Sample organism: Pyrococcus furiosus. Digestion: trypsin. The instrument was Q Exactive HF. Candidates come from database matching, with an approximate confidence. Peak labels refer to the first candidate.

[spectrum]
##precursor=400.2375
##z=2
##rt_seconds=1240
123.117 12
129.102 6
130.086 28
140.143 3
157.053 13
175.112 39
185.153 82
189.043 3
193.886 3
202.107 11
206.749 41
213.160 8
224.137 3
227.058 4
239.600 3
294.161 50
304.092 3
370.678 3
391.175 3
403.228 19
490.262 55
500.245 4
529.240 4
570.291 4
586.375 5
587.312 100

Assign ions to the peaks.
403.228 y3, 490.262 y4, 587.312 y5, 294.161 y5++, 213.160 b2, 570.291 y5-NH3

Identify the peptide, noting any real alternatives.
{"VLPSVER": "fairly confident"}

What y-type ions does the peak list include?
y3, y4 and y5.

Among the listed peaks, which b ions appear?
b2.